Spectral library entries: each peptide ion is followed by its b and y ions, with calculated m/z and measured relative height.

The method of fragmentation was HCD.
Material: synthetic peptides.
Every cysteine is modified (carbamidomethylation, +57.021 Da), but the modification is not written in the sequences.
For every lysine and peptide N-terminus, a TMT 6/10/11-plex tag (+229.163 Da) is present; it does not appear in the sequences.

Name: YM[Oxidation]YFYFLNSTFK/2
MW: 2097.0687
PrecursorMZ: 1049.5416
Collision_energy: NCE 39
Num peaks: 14
376.276 100 y1
393.234 78 b1
523.344 56 y2
540.269 23 b2
624.392 29 y3
703.332 9 b3
711.424 39 y4
825.467 44 y5
850.401 14 b4
938.551 19 y6
1013.464 15 b5
1085.619 23 y7
1248.683 15 y8
1395.751 9 y9

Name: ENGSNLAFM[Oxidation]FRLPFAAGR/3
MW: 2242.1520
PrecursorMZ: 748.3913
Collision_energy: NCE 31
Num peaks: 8
175.119 100 y1
359.213 50 b1
618.336 100 y6
731.352 100 b5
844.436 50 b6
915.473 100 b7
942.981 50 y17(2+)
1035.027 50 b17(2+)

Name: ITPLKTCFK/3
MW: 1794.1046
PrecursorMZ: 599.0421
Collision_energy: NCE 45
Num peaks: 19
343.254 100 b1
376.276 46 y1
444.302 66 b2
506.352 6 b5(2+)
523.344 36 y2
541.355 2 b3
556.876 3 b6(2+)
571.344 9 y5(2+)
627.886 5 y6(2+)
636.891 4 b7(2+)
654.439 16 b4
676.412 36 y7(2+)
683.375 43 y3
710.425 1 b8(2+)
726.936 14 y8(2+)
784.422 63 y4
1141.680 7 y5
1351.817 4 y7
1452.865 2 y8

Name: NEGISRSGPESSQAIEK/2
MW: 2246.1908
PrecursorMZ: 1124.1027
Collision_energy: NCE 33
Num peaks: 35
344.213 17 b1
376.276 100 y1
473.256 24 b2
505.318 74 y2
530.277 16 b3
618.402 31 y3
628.825 6 b10(2+)
643.361 18 b4
689.440 24 y4
715.857 3 b12(2+)
730.393 7 b5
759.410 7 y12(2+)
779.887 22 b13(2+)
802.926 8 y13(2+)
815.405 25 b14(2+)
817.498 11 y5
859.468 3 y14(2+)
871.947 15 b15(2+)
886.494 21 b6
887.978 59 y15(2+)
904.530 14 y6
936.468 26 b16(2+)
952.500 10 y16(2+)
973.526 10 b7
991.562 41 y7
1030.548 11 b8
1217.657 17 y9
1256.643 45 b10
1274.679 19 y10
1361.711 24 y11
1430.707 7 b12
1629.803 11 b14
1742.887 9 b15
1774.950 5 y15
1871.930 19 b16

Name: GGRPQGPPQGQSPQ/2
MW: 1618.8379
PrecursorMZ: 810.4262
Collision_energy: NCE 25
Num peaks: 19
147.076 4 y1
244.129 74 y2
287.192 4 b1
331.161 25 y3
344.213 2 b2
459.220 1 y4
500.314 19 b3
552.809 10 b9(2+)
645.349 36 b11(2+)
688.865 100 b12(2+)
725.426 9 b5
737.392 9 b13(2+)
741.353 3 y7
782.447 10 b6
838.405 10 y8
1104.611 5 b9
1120.538 7 y11
1289.691 6 b11
1376.723 11 b12

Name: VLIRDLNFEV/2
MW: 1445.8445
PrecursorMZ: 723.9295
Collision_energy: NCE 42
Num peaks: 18
118.086 8 y1
247.129 3 y2
329.239 76 b1
394.197 1 y3
413.771 82 b5(2+)
442.323 100 b2
470.313 7 b6(2+)
527.335 50 b7(2+)
555.407 65 b3
600.869 14 b8(2+)
665.390 22 b9(2+)
711.508 3 b4
826.535 8 b5
892.452 7 y7
939.619 3 b6
1005.536 8 y8
1053.662 11 b7
1118.620 31 y9

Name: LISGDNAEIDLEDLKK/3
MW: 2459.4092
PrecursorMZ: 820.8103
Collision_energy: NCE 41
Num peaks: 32
343.254 100 b1
367.270 5 y2(2+)
376.276 66 y1
423.812 44 y3(2+)
456.338 46 b2
481.326 10 y4(2+)
543.370 22 b3
545.847 5 y5(2+)
600.392 10 b4
602.389 28 y6(2+)
659.903 4 y7(2+)
715.419 52 b5
733.534 15 y2
780.966 3 y9(2+)
816.485 4 y10(2+)
829.462 33 b6
846.618 19 y3
873.506 7 y11(2+)
900.499 21 b7
961.645 11 y4
1003.046 3 y14(2+)
1029.541 28 b8
1090.687 11 y5
1142.625 5 b9
1203.771 7 y6
1257.652 15 b10
1318.798 11 y7
1370.736 2 b11
1431.882 5 y8
1499.779 2 b12
1560.925 2 y9
1614.806 4 b13

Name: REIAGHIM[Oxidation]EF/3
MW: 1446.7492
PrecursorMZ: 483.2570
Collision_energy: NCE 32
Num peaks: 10
166.086 7 y1
258.161 1 b2(2+)
378.732 4 b5(2+)
442.164 2 y3
447.261 100 b6(2+)
503.803 20 b7(2+)
577.321 9 b8(2+)
641.842 3 b9(2+)
756.457 6 b5
893.515 6 b6

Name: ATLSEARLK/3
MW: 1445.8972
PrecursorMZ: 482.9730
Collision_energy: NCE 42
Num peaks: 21
301.207 31 b1
323.234 5 y3(2+)
358.753 100 y4(2+)
376.276 77 y1
402.255 49 b2
423.274 2 y5(2+)
466.790 6 y6(2+)
479.780 14 b7(2+)
489.360 65 y2
515.339 39 b3
523.332 9 y7(2+)
536.322 2 b8(2+)
573.856 13 y8(2+)
602.371 38 b4
716.498 2 y4
731.414 32 b5
802.451 8 b6
845.541 1 y5
932.573 6 y6
1045.657 2 y7
1146.704 2 y8

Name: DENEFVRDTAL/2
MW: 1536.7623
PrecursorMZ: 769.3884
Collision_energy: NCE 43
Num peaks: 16
132.102 8 y1
203.139 7 y2
345.197 43 b1
474.240 23 b2
560.285 14 b7(2+)
575.315 9 y5
588.283 41 b3
617.799 12 b8(2+)
668.323 2 b9(2+)
674.383 5 y6
717.325 100 b4
821.452 12 y7
864.394 51 b5
963.462 14 b6
1064.537 9 y9
1193.580 14 y10

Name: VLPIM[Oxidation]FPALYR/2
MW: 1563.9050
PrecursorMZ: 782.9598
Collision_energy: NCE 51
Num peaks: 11
175.119 51 y1
329.239 100 b1
338.182 6 y2
442.323 59 b2
451.266 4 y3
522.303 4 y4
539.375 7 b3
619.356 13 y5
652.460 19 b4
766.425 6 y6
799.495 2 b5